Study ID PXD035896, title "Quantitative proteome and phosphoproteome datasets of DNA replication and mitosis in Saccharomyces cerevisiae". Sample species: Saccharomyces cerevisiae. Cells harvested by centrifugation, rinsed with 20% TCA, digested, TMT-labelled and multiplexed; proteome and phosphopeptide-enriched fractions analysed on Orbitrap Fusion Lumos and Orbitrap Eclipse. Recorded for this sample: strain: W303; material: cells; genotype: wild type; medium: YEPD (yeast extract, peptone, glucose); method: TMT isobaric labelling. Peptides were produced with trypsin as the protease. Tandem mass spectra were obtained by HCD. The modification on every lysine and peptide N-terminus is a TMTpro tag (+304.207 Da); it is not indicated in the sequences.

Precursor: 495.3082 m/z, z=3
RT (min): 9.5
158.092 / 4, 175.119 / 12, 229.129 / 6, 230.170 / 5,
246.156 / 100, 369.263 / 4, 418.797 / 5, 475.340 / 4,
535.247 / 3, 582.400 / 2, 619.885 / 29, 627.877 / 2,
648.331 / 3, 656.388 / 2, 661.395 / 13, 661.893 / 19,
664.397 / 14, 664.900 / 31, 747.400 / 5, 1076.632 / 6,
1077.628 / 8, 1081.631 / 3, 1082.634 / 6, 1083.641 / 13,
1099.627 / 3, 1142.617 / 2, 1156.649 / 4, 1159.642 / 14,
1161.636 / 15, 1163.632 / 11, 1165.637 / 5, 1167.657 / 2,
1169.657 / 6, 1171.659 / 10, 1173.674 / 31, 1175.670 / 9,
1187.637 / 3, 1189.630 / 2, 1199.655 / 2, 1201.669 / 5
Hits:
- KVISSDAR: 0.99
Modifications: only the fixed ones
Calculated monoisotopic mass: 1482.9015 Da
Bonds covered: 5 of 7
Neutral mass: 1482.903 Da
Stretches of unproven order: S4-D6
Peaks accounted for:
158.092 / 4 [y1-NH3], 175.119 / 12 [y1], 229.129 / 6 [y2-NH3], 230.170 / 5 [?],
246.156 / 100 [y2], 369.263 / 4 [b1^2+], 418.797 / 5 [b2^2+], 475.340 / 4 [b3^2+],
535.247 / 3 [y5], 582.400 / 2 [?], 619.885 / 29 [b6^2+], 627.877 / 2 [?],
648.331 / 3 [y6], 656.388 / 2 [?], 661.395 / 13 [?], 661.893 / 19 [?],
664.397 / 14 [?], 664.900 / 31 [?], 747.400 / 5 [y7], 1076.632 / 6 [?],
1077.628 / 8 [?], 1081.631 / 3 [?], 1082.634 / 6 [?], 1083.641 / 13 [?],
1099.627 / 3 [?], 1142.617 / 2 [?], 1156.649 / 4 [?], 1159.642 / 14 [?],
1161.636 / 15 [?], 1163.632 / 11 [?], 1165.637 / 5 [?], 1167.657 / 2 [?],
1169.657 / 6 [?], 1171.659 / 10 [?], 1173.674 / 31 [?], 1175.670 / 9 [?],
1187.637 / 3 [?], 1189.630 / 2 [?], 1199.655 / 2 [?], 1201.669 / 5 [?]